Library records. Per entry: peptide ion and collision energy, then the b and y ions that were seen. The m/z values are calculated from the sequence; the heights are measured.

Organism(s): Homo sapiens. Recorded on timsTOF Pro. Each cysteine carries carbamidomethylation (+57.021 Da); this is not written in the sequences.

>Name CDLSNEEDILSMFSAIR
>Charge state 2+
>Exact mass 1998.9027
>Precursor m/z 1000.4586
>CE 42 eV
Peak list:
'811.413': 100 (y7)
'359.240': 99 (y3)
'924.497': 89 (y8)
'288.203': 79 (y2)
'593.341': 79 (y5)
'446.272': 72 (y4)
'724.381': 68 (y6)
'1281.651': 53 (y11)
'1152.608': 32 (y10)
'1037.581': 30 (y9)
'1410.693': 16 (y12)

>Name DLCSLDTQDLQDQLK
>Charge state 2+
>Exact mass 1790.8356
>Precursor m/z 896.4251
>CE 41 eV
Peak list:
'388.255': 100 (y3)
'859.452': 76 (y7)
'503.282': 75 (y4)
'476.181': 70 (b4)
'1203.585': 70 (y10)
'1316.669': 61 (y11)
'987.511': 47 (y8)
'805.340': 43 (b7)
'1403.701': 37 (y12)
'1088.558': 21 (y9)
'589.265': 12 (b5)

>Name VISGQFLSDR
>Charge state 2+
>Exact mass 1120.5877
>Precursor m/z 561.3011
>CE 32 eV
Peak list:
'909.442': 100 (y8)
'822.410': 22 (y7)
'765.389': 21 (y6)
'1022.527': 19 (y9)
'490.262': 18 (y4)
'637.330': 17 (y5)
'290.146': 17 (y2)
'377.178': 9 (y3)

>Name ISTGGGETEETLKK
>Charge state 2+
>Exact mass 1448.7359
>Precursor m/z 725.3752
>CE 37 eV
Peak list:
'1148.579': 100 (y11)
'977.515': 87 (y8)
'747.425': 76 (y6)
'703.326': 71 (b8)
'848.472': 62 (y7)
'388.292': 59 (y3)
'473.235': 59 (b6)
'832.368': 49 (b9)
'1175.543': 47 (b12)
'1249.627': 45 (y12)
'275.208': 43 (y2)
'1336.659': 40 (y13)
'618.382': 38 (y5)
'489.340': 36 (y4)
'1091.558': 28 (y10)
'1034.536': 25 (y9)

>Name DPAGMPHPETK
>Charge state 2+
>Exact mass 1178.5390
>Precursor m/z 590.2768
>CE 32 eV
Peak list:
'341.146': 100 (b4)
'708.367': 85 (y6)
'611.315': 83 (y5)
'839.408': 60 (y7)
'474.256': 50 (y4)
'569.239': 46 (b6)
'932.393': 41 (b9)
'896.429': 30 (y8)
'967.467': 22 (y9)

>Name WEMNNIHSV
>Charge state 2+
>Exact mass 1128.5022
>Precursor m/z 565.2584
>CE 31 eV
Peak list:
'814.388': 100 (y7)
'316.129': 60 (b2)
'342.177': 52 (y3)
'788.340': 39 (b6)
'569.304': 32 (y5)
'447.170': 24 (b3)
'561.213': 23 (b4)
'683.347': 22 (y6)
'943.430': 18 (y8)

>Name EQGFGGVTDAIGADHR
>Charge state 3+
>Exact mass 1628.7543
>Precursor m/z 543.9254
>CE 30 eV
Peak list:
'1054.528': 100 (y10)
'955.459': 87 (y9)
'668.347': 83 (y6)
'584.789': 79 (y12²⁺)
'555.263': 69 (y5)
'739.385': 66 (y7)
'312.178': 65 (y2)
'658.323': 58 (y13²⁺)
'498.242': 56 (y4)
'675.310': 55 (b7)
'728.329': 52 (b15²⁺)
'427.205': 45 (y3)
'556.278': 39 (y11²⁺)
'1168.571': 31 (y12)
'854.411': 21 (y8)

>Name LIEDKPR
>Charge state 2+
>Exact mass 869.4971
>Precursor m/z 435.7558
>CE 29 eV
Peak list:
'644.336': 100 (y5)
'515.294': 51 (y4)
'400.267': 39 (y3)
'757.420': 36 (y6)
'696.393': 28 (b6)
'272.172': 24 (y2)

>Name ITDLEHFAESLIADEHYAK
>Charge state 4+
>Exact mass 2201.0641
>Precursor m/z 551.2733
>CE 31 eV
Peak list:
'880.418': 100 (y15²⁺)
'1146.579': 87 (y10)
'1256.616': 78 (b11)
'946.463': 73 (y8)
'647.315': 71 (y5)
'1056.500': 63 (b9)
'1275.622': 60 (y11)
'833.379': 60 (y7)
'518.272': 56 (y4)
'381.213': 48 (y3)
'1143.532': 42 (b10)
'762.342': 32 (y6)

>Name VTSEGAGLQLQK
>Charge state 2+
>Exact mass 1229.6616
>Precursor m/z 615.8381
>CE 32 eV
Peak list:
'686.420': 100 (y6)
'814.478': 70 (y8)
'1030.553': 38 (y10)
'943.521': 34 (y9)
'757.457': 33 (y7)
'629.398': 26 (y5)
'516.314': 22 (y4)
'288.155': 20 (b3)
'275.171': 19 (y2)
'602.278': 19 (b7)
'545.257': 18 (b6)
'388.255': 18 (y3)
'715.362': 15 (b8)
'843.421': 15 (b9)
'1131.600': 15 (y11)

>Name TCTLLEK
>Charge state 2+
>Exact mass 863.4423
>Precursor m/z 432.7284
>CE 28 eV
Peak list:
'603.371': 100 (y5)
'763.402': 80 (y6)
'276.155': 73 (y2)
'389.239': 73 (y3)
'502.324': 68 (y4)
'262.086': 61 (b2)
'589.301': 47 (b5)

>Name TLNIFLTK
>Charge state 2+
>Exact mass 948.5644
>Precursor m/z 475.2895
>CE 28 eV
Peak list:
'735.440': 100 (y6)
'621.397': 88 (y5)
'361.245': 81 (y3)
'329.182': 61 (b3)
'508.313': 50 (y4)

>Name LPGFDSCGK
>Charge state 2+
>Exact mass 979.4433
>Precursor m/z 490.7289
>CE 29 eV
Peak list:
'451.197': 100 (y4)
'268.166': 56 (b3)
'770.314': 46 (y7)
'713.292': 31 (y6)
'867.367': 5 (y8)